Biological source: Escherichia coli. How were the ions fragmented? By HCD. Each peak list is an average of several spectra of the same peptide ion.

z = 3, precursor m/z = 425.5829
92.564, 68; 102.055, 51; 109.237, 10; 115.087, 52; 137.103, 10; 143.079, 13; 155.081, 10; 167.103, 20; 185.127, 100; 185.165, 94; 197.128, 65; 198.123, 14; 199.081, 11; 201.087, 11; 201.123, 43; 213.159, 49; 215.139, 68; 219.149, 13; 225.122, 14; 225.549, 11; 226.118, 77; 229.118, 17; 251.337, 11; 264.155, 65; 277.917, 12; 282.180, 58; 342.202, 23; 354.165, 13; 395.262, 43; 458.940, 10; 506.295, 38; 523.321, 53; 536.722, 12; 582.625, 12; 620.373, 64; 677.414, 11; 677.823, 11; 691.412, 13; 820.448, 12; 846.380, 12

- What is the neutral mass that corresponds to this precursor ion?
  Neutral mass = 3 × (m/z − 1.00728) = 1273.727 Da.

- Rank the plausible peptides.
  IVELEAPQLPR[Label:13C(6)15N(4)]
Posterior probability: 0.99
Could also be: n/a

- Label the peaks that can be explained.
  102.055 [Imm-E] | 185.127 [y_1] | 185.165 [a_2] | 198.123 [int. PQ-CO] | 201.087 [int. EA] | 201.123 [int. VE-CO] | 213.159 [b_2] | 226.118 [int. PQ] | 229.118 [int. VE] | 282.180 [y_2] | 342.202 [b_3] | 395.262 [y_3] | 506.295 [y_4-NH3] | 523.321 [y_4] | 620.373 [y_5] | 691.412 [y_6] | 820.448 [y_7]

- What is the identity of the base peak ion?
  The peak at m/z 185.127 is y_1: the last residue (R), charge 1+.